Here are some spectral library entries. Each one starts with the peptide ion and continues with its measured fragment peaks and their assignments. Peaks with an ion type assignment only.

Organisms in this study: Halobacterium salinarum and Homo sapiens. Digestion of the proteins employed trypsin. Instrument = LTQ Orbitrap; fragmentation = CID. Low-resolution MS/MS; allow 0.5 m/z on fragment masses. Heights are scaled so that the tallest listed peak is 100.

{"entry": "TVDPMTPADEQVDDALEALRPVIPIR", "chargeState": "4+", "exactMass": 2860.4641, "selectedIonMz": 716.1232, "Mz": [425.88, 645.26, 694.36, 723.13, 739.71, 789.46, 838.94, 903.03, 1109.02], "intensity": [9, 38, 43, 16, 100, 53, 17, 10, 8], "label": ["y7++", "b6", "y6", "y13-H2O++", "y20+++", "y14++", "y15++", "y16++", "y20++"]}
Confidence in the match: 99%

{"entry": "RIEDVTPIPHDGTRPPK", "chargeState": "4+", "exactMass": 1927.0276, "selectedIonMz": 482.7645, "Mz": [357.73, 405.61, 502.74, 514.17, 607.93, 613.23, 614.12, 655.50, 658.31, 714.32, 715.33, 770.45], "intensity": [25, 38, 32, 7, 100, 30, 2, 3, 10, 12, 3, 2], "label": ["b6++", "y11+++", "y9++", "b4", "y11++", "b5", "b5 13C", "y6", "y12++", "b6", "b6 13C", "y7"]}
Confidence in the match: 99%